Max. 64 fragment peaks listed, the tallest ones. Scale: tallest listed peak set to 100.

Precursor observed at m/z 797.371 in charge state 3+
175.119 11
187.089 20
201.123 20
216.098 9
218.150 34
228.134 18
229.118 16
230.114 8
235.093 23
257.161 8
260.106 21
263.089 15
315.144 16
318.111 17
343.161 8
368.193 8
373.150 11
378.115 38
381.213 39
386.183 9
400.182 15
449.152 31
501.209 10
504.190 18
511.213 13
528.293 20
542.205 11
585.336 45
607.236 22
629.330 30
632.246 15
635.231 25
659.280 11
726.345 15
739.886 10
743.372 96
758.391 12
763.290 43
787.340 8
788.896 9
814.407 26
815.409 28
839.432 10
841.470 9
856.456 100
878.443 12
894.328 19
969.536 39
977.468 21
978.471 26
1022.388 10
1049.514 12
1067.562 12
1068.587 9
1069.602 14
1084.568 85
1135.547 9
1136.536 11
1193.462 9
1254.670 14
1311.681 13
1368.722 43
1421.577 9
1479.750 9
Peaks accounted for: 201.123 -> y(2)-NH3, 216.098 -> internal NT, 218.150 -> y(2), 228.134 -> internal LN, 229.118 -> internal LD, 235.093 -> a(2), 260.106 -> internal QM, 263.089 -> b(2), 315.144 -> internal WQ, 318.111 -> internal MDA, 343.161 -> internal GGLD, 373.150 -> internal DAW, 378.115 -> b(3), 381.213 -> y(3), 386.183 -> internal AWQ, 449.152 -> b(4), 501.209 -> internal DAWQ, 504.190 -> internal MDAW, 607.236 -> a(5), 629.330 -> y(5), 635.231 -> b(5), 726.345 -> y(6)-NH3, 739.886 -> y(14)-H2O(2+), 743.372 -> y(6), 763.290 -> b(6), 814.407 -> y(15)(2+), 839.432 -> y(7)-NH3, 856.456 -> y(7), 878.443 -> y(16)(2+), 894.328 -> b(7), 969.536 -> y(8), 1022.388 -> b(8), 1084.568 -> y(9), 1193.462 -> b(11), 1254.670 -> y(11), 1368.722 -> y(13), 1421.577 -> b(13), 1479.750 -> y(14)-NH3
Ranking:
- MMDAWQMQGGGLDLLNTFYAK [0.99]
Formula: C106H160N26O31S3
Backbone bonds with an ion: 16 of 20
Source protein: TRAP dicarboxylate transporter-DctP subunit (Pden_0193, A1AYG5)
Residues whose order the peaks leave open: T17-F18, A20-K21

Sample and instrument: Organism: Paracoccus denitrificans SD1. The study asks which enzymes let Paracoccus denitrificans grow on the PET monomer ethylene glycol. Label-free whole-cell proteomics compared cells grown on ethylene glycol with cells grown on glyoxylate, and also profiled laboratory-evolved strains grown on ethylene glycol. Sample conditions: material: cells. Protein cleavage by trypsin. Note that the data were acquired on Orbitrap Exploris 480 with HCD fragmentation.